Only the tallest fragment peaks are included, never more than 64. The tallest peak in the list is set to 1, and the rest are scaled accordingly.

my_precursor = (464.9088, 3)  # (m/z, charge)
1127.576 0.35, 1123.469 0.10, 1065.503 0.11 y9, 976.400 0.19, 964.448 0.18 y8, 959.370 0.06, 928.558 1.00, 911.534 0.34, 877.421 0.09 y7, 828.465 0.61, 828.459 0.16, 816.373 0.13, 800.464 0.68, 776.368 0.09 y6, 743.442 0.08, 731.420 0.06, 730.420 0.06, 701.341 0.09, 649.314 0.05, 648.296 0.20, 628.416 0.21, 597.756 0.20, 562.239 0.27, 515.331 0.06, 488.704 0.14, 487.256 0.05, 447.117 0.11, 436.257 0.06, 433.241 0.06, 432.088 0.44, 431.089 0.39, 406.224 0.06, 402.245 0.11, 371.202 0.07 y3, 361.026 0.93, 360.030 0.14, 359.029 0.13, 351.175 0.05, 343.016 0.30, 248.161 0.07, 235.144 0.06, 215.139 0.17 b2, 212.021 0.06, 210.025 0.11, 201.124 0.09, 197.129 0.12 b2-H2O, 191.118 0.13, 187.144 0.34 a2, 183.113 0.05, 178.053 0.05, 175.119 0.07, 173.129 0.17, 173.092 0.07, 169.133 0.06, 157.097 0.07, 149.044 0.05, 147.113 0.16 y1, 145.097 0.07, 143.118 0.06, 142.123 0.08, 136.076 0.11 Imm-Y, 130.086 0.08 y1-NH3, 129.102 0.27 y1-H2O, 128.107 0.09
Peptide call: LTLTSTQYNSHK
Certainty: 90%
Alternative assignments: none
Elemental formula: C60H97N17O21
Theoretical neutral mass: 1391.7045 Da
Precursor mass error: +0.1 ppm
Cleavages seen: 7 of 11
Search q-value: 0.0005

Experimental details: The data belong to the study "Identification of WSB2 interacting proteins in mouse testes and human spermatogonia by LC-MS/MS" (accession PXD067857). The study's record names Homo sapiens and Mus musculus. Sample conditions: material: spermatogonia cell line lysate; treatment: anti-WSB2 pull-down. Cleaved with trypsin. Instrument = Orbitrap Fusion Lumos. The software merged each recognised isotope cluster into one peak at charge 1.